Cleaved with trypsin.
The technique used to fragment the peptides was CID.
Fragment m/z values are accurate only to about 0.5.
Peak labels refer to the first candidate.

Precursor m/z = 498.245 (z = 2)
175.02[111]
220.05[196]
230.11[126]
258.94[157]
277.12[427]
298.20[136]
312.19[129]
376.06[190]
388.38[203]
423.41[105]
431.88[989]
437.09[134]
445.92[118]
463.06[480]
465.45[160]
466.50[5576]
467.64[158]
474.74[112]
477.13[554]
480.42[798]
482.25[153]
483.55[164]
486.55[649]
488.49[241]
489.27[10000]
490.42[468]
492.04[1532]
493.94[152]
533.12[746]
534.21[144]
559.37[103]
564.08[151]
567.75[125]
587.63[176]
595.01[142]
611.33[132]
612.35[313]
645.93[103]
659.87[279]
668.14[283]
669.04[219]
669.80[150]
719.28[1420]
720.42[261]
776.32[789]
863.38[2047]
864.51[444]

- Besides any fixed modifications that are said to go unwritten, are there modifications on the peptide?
  Yes, specifically a TMT 6/10/11-plex tag on the N-terminus.

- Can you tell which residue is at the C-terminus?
  N = asparagine.

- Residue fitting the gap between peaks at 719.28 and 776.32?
  Taking the difference yields 57.04, in agreement with glycine (G), residue mass 57.02.

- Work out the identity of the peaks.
  277.12  y3
463.06  y4
489.27  parent-H2O 2+
533.12  b3
534.21  b3 13C
719.28  b4
720.42  b4 13C
776.32  b5
863.38  b6
864.51  b6 13C

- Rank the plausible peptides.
  (tmt)-MATWGSN
Assignment confidence: good
Alternatives: none

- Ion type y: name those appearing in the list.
  y3 and y4.